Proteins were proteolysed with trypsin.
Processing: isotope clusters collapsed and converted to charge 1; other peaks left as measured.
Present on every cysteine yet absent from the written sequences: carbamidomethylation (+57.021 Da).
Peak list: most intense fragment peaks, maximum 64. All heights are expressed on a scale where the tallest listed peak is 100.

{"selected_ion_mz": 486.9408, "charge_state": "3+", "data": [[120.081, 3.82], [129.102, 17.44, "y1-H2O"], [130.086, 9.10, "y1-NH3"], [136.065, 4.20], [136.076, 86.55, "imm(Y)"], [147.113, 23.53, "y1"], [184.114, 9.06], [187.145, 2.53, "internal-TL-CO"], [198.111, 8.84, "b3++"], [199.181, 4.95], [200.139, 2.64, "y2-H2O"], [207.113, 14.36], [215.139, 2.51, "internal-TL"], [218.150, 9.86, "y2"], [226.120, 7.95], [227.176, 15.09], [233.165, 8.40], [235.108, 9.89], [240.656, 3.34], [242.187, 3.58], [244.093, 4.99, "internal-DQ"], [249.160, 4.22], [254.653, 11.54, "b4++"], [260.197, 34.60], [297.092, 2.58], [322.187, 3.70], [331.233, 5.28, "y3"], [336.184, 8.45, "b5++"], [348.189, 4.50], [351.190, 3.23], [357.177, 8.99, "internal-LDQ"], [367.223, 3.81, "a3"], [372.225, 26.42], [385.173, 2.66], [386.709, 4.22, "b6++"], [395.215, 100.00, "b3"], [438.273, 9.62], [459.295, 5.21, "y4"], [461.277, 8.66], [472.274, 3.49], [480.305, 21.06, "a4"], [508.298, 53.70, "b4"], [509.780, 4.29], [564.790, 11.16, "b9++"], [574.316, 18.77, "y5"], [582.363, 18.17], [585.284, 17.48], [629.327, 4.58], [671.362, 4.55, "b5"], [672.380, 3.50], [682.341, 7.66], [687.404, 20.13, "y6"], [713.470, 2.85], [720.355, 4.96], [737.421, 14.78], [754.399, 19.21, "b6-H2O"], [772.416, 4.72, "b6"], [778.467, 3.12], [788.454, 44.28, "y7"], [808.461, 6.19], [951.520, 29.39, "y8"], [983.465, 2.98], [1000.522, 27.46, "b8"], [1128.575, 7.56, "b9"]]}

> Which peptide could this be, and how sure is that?
* RTHIYTLDQLAK (0.99)

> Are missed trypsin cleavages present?
The peptide has 1, after R1.

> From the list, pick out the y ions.
y1, y2, y3, y4, y5, y6, y7 and y8.

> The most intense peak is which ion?
The peak at m/z 395.215 is assigned to b3, which represents the first 3 residues (RTH), charge 1+.